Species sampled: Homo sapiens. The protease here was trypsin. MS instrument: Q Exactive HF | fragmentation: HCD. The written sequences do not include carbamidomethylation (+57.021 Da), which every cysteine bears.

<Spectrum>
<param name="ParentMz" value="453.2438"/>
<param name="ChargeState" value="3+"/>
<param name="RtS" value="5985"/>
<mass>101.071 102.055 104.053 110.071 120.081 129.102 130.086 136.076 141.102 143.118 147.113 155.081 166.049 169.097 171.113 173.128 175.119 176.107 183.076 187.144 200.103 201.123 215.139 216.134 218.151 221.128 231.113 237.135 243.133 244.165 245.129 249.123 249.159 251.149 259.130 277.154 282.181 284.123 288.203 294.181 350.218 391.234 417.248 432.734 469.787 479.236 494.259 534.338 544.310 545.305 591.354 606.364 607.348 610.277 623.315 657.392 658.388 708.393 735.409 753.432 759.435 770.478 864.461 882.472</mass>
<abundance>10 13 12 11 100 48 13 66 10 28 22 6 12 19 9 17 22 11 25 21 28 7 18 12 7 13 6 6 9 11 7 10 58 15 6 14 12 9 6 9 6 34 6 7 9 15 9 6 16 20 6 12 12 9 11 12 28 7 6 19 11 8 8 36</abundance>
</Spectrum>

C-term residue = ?
Lysine, written K.

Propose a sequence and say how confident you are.
AQYIEFSKPFK (confidence 0.99)

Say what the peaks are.
101.071 Imm-Q | 102.055 Imm-E | 120.081 Imm-F | 129.102 y1-H2O | 130.086 y1-NH3 | 136.076 Imm-Y | 147.113 y1 | 183.076 b2-NH3 | 200.103 b2 | 277.154 y2-NH3 | 294.181 y2 | 391.234 y3 | 432.734 y7-H2O++ | 606.364 y5 | 753.432 y6 | 864.461 y7-H2O | 882.472 y7